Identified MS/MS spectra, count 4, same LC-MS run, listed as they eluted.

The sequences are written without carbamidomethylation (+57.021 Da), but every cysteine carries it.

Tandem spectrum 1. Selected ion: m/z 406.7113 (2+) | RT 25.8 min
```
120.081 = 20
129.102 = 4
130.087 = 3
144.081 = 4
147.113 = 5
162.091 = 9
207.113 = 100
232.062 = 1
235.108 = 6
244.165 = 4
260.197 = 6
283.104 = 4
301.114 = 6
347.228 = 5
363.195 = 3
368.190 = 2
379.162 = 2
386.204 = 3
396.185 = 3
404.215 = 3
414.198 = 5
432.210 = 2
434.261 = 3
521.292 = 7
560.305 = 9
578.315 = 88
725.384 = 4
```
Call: SFGSSSLK
Confidence in the match: very high, 99%
Elemental formula: C35H57N9O13 | Monoisotopic mass: 811.4076 Da | Backbone bonds with an ion: 7 of 7 | Protein match: Nuclear pore complex protein Nup214 (NUP214, P35658) | Observed mass: 811.408 Da
Peak identities: 120.081 [F immonium] | 129.102 [y1-H2O] | 130.087 [y1-NH3] | 147.113 [y1] | 207.113 [a2] | 235.108 [b2] | 260.197 [y2] | 347.228 [y3] | 363.195 [y7++] | 379.162 [b4] | 434.261 [y4] | 521.292 [y5] | 560.305 [y6-H2O] | 578.315 [y6] | 725.384 [y7]

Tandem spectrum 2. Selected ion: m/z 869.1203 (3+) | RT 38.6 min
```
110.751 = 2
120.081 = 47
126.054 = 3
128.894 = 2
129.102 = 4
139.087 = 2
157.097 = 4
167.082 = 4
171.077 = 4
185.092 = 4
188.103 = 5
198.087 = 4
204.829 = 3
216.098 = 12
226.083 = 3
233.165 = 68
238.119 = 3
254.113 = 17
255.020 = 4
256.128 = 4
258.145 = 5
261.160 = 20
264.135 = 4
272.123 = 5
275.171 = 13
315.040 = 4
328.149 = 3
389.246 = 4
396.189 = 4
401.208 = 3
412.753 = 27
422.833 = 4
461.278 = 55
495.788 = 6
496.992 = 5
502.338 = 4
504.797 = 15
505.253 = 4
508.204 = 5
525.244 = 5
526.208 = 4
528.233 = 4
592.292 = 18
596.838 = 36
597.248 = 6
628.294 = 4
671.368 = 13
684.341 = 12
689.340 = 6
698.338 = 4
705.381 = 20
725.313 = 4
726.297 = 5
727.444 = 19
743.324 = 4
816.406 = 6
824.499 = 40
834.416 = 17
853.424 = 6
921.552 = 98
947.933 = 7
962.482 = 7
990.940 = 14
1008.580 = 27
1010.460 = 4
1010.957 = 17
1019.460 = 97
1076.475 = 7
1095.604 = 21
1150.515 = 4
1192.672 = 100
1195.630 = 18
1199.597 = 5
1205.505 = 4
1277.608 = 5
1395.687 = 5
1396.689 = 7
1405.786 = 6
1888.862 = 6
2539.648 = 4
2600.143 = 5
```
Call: QSPTEAEKPASSSLPSSPPPQLLTR
Confidence in the match: high, 90%
Elemental formula: C112H185N31O40 | Monoisotopic mass: 2604.3395 Da | Backbone bonds with an ion: 10 of 24 | Protein match: Nuclear pore complex protein Nup88 (NUP88, Q99567) | Observed mass: 2604.339 Da
Peak identities: 157.097 [int(SP-CO)] | 167.082 [int(SP-H2O)] | 185.092 [int(SP)] | 188.103 [a2] | 198.087 [b2-H2O] | 216.098 [b2] | 238.119 [int(PAS-H2O)] | 254.113 [int(PSS-H2O)] | 256.128 [int(PAS)] | 258.145 [int(EK)] | 272.123 [int(PSS)] | 328.149 [int(PTE)] | 389.246 [y3] | 396.189 [b4-H2O] | 412.753 [y7++] | 461.278 [y8++] | 495.788 [y9-H2O++] | 502.338 [y4] | 504.797 [y9++] | 526.208 [b5-NH3] | 528.233 [int(PTEAE)] | 596.838 [y11++] | 597.248 [b6-NH3] | 698.338 [b14-H2O++] | 725.313 [b7-H2O] | 726.297 [b7-NH3] | 727.444 [y6] | 743.324 [b7] | 824.499 [y7] | 921.552 [y8] | 1008.580 [y9] | 1095.604 [y10] | 1192.672 [y11] | 1195.630 [y23++] | 1395.687 [b14-H2O] | 1396.689 [b14-H2O iso1]

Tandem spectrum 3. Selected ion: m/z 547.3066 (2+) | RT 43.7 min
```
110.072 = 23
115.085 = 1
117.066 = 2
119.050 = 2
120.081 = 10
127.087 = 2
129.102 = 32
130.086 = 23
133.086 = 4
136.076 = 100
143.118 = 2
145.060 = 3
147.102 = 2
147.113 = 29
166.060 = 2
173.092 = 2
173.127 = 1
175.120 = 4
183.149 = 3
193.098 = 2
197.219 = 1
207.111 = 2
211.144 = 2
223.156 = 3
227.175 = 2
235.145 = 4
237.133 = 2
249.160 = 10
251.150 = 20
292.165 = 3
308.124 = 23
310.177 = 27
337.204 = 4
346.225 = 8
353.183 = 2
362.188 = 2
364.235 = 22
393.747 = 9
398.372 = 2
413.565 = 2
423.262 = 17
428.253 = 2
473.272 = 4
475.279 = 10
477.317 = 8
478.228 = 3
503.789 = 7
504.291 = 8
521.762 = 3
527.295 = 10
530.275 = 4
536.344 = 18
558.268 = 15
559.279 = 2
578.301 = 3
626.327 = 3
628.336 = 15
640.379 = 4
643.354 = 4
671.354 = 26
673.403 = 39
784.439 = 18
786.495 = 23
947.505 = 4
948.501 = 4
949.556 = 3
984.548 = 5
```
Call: SGYLHLLYK
Confidence in the match: very high, 99%
Elemental formula: C53H80N12O13 | Monoisotopic mass: 1092.5968 Da | Backbone bonds with an ion: 8 of 8 | Protein match: Nuclear pore complex protein Nup214 (NUP214, P35658) | Observed mass: 1092.599 Da
Peak identities: 110.072 [H immonium] | 117.066 [a2] | 129.102 [y1-H2O] | 130.086 [y1-NH3] | 136.076 [Y immonium] | 145.060 [b2] | 147.113 [y1] | 223.156 [int(LH-CO)] | 227.175 [int(LL)] | 251.150 [int(LH)] | 292.165 [y2-H2O] | 308.124 [b3] | 310.177 [y2] | 337.204 [y5++] | 364.235 [int(LHL)] | 393.747 [y6++] | 423.262 [y3] | 475.279 [y7++] | 477.317 [int(LHLL)] | 503.789 [y8++] | 504.291 [y8++ iso1] | 527.295 [int(YLHL)] | 530.275 [a5] | 536.344 [y4] | 558.268 [b5] | 643.354 [a6] | 671.354 [b6] | 673.403 [y5] | 784.439 [b7] | 786.495 [y6] | 947.505 [b8] | 948.501 [b8 iso1] | 949.556 [y7]

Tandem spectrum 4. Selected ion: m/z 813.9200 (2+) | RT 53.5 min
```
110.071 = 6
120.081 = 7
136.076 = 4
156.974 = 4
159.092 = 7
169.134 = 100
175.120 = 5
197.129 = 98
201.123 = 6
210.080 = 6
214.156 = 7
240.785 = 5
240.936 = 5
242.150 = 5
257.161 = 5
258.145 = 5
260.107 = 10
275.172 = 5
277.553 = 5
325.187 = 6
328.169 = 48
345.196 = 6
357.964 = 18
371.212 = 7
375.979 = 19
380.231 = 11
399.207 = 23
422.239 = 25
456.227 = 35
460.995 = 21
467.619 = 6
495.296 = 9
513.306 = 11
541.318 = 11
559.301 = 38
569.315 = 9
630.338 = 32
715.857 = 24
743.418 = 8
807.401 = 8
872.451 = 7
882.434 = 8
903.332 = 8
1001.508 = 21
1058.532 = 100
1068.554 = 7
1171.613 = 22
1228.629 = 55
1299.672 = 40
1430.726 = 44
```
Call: PVMAGIGEEIAHFQK
Confidence in the match: very high, 99%
Elemental formula: C73H115N19O21S | Monoisotopic mass: 1625.8236 Da | Backbone bonds with an ion: 12 of 14 | Protein match: Nuclear pore complex protein Nup214 (NUP214, P35658) | Observed mass: 1625.825 Da
Peak identities: 110.071 [H immonium] | 120.081 [F immonium] | 169.134 [a2] | 197.129 [b2] | 242.150 [int(AGI)] | 257.161 [y2-H2O] | 258.145 [y2-NH3] | 260.107 [int(MAG)] | 275.172 [y2] | 328.169 [b3] | 371.212 [a4] | 399.207 [b4] | 422.239 [y3] | 456.227 [b5] | 541.318 [a6] | 559.301 [y4] | 569.315 [b6] | 630.338 [y5] | 715.857 [y13++] | 743.418 [y6] | 872.451 [y7] | 1001.508 [y8] | 1058.532 [y9] | 1068.554 [b11] | 1171.613 [y10] | 1228.629 [y11] | 1299.672 [y12] | 1430.726 [y13]

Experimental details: Biological source: Homo sapiens. The technique used to fragment the peptides was HCD.